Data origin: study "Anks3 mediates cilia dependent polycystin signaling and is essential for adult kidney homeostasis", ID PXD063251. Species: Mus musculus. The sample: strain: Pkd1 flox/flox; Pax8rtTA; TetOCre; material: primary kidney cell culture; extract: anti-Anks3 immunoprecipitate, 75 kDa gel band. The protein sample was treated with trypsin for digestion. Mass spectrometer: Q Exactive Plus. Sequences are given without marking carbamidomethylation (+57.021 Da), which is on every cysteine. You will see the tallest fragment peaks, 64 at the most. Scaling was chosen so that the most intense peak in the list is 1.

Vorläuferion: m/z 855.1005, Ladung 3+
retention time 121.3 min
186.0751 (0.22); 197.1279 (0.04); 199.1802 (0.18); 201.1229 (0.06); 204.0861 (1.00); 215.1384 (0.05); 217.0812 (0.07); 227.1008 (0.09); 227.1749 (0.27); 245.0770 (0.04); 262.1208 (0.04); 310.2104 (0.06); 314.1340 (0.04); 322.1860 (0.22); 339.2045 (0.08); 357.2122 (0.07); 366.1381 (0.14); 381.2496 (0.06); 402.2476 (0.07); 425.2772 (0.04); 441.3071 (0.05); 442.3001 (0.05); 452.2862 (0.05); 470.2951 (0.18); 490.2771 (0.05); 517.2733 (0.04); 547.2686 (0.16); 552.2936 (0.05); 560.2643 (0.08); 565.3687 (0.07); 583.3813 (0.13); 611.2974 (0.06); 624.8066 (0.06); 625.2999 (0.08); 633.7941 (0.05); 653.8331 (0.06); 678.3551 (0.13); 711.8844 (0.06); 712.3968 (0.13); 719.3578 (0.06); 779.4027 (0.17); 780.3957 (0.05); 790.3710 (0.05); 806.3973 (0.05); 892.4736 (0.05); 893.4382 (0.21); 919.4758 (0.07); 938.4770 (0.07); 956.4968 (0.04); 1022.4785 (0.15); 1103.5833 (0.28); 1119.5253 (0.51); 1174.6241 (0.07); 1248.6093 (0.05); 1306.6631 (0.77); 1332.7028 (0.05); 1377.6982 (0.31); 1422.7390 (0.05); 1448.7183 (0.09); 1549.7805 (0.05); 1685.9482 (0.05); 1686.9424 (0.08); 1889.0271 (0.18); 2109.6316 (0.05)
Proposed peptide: LLLTAAPNLTTSPAFR carrying about 876 Da of N-glycan of unsettled composition, taking the precursor as the M+1 isotope peak, probable, 90%
What each peak is:
| m/z | ion |
|---|---|
| 204.0861 | oxonium HexNAc |
| 1103.5833 | y(10) |
| 227.1749 | b(2) |
| 186.0751 | oxonium HexNAc-H2O |
| 322.1860 | y(2) |
| 1889.0271 | Y1 |
| 199.1802 | a(2) |
| 779.4027 | y(7) |
| 366.1381 | oxonium HexHexNAc |
| 583.3813 | b(6) |
| 678.3551 | y(6) |
| 1686.9424 | Y0 iso1 |
| 565.3687 | b(6)-H2O |
| 357.2122 | LTAA internal |
| 1174.6241 | y(11) |
| 1685.9482 | Y0 |
| 490.2771 | y(4) |
| 441.3071 | b(4) |
| 215.1384 | LT internal |
| 552.2936 | y(10)++ |
| 197.1279 | LT-H2O internal |